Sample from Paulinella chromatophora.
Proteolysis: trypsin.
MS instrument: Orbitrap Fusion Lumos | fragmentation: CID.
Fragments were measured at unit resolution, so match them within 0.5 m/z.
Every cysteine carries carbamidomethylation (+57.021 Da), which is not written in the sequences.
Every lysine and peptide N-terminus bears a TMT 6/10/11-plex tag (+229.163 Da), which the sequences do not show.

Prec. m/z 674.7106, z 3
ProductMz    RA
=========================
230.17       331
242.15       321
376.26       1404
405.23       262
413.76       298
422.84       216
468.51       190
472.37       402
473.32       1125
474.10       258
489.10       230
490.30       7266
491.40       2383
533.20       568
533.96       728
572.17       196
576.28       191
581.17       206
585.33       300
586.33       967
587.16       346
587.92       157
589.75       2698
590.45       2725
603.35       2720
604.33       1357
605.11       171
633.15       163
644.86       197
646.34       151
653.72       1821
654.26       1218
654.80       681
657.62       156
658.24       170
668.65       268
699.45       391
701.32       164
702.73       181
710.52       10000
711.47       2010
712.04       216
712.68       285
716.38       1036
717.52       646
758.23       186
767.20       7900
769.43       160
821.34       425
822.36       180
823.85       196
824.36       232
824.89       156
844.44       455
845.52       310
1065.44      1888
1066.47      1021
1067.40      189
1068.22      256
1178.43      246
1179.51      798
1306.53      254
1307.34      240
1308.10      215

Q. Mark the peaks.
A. b10++ = 710.52, b11++ = 767.20, y2 = 490.30, y3 = 603.35, b8++ = 589.75, y2 isotope = 491.40, b7 = 1065.44, b9++ = 653.72, y1 = 376.26, y3 isotope = 604.33, y2-NH3 = 473.32, y4 = 716.38, b7 isotope = 1066.47, y3-NH3 = 586.33, b7++ = 533.20, y5 = 844.44, b5 = 821.34, y4-NH3 = 699.45, y3-NH3 isotope = 587.16, y5 isotope = 845.52, y3-H2O = 585.33, precursor-H2O+++ = 668.65, b9 = 1306.53, b8 = 1178.43, b9 isotope = 1307.34, y5++ = 422.84, b5 isotope = 822.36

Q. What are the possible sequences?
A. IDSEFDELQLLNK, high

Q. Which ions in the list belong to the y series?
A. y1, y2, y3, y4 and y5.